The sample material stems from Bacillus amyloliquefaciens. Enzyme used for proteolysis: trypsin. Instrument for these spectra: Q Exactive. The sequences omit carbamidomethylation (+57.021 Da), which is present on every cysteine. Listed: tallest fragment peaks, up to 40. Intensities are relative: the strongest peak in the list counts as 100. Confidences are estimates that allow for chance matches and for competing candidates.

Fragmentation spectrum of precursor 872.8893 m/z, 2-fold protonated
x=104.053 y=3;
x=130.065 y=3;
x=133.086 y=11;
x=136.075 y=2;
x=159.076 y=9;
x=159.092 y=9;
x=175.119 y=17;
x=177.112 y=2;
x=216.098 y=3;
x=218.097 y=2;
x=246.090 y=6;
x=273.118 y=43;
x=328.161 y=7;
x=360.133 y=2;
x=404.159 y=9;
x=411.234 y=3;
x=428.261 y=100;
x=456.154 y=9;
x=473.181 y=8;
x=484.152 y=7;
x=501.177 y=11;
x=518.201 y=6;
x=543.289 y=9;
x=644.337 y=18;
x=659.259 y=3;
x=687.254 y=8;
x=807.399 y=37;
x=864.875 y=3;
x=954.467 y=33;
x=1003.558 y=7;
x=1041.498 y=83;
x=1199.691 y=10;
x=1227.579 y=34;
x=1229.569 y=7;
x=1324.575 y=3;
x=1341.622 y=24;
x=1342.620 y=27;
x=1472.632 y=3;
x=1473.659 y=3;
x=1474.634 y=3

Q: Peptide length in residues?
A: 15 residues.

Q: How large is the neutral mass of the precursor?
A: The m/z less the proton mass (1.00728), all multiplied by 2, is 1743.764 Da.

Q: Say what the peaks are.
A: {"y1 +R": 175.119, "y4 +GPV": 428.261, "y5 +D": 543.289, "y6 +T": 644.337, "y7 +Y": 807.399, "y8 +F": 954.467, "y9 +S": 1041.498, "y10 +W": 1227.579, "y11 +N": 1341.622, "b2 +TG": 159.076, "b3 +N": 273.118, "b4 +M": 404.159, "b5 +N": 518.201, "y4-17": 411.234, "b5-17": 501.177, "b6-17": 687.254, "int NM-28": 218.097, "int NM": 246.090, "int NMN": 360.133, "immonium M": 104.053, "immonium Y": 136.075, "immonium W": 159.092, "y11+i": 1342.620}

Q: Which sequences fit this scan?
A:
#1 TGNMNWSFYTDGPVR [0.99]

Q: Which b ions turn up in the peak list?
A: b2, b3, b4 and b5.

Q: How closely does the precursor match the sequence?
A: Error -2.0 ppm vs. calculated m/z 872.8910.